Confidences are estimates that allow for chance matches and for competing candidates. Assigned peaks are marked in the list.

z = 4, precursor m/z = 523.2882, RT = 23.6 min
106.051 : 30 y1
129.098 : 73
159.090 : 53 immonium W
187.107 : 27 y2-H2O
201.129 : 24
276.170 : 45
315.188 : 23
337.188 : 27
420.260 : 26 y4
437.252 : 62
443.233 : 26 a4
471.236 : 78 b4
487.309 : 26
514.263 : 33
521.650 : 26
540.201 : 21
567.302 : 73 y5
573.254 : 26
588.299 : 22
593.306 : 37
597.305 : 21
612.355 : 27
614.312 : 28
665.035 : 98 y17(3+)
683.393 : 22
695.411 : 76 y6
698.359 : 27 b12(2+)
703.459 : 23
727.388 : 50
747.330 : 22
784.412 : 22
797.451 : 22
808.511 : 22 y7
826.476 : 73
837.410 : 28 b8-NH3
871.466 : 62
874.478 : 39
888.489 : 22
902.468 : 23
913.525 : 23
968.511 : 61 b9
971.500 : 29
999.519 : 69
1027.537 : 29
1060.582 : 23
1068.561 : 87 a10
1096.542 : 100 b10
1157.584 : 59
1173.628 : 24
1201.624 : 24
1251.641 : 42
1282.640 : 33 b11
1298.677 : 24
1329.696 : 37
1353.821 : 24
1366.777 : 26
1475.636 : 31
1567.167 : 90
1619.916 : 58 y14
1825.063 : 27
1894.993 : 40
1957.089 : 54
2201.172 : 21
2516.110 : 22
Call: PPFEVRGANQWIKFKSVS (prob. 99%)
Formula: C98H148N26O25 | Monoisotopic mass: 2089.1109 Da | Precursor error: +6.1 ppm | Intensity explained: 36% | Stretches of unproven order: P2-E4, V5-N9, K15-V17

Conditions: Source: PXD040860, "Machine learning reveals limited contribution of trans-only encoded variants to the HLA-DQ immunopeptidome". Organism(s): Homo sapiens. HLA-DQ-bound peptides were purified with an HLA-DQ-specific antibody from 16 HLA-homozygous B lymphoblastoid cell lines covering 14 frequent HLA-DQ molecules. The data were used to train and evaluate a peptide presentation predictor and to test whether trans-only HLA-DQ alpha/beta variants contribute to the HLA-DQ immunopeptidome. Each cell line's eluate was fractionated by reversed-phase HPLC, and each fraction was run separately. The sample: run type: fraction series; strain: IHW09075; material: HLA-homozygous B lymphoblastoid cells; medium: RPMI with 15% fetal bovine serum and sodium pyruvate; extract: HLA-DQ-bound peptides (SPVL3 antibody affinity eluate); fraction: RP-HPLC fraction 23. The analysis was done without digesting the sample with a protease. Spectra from TripleTOF 5600.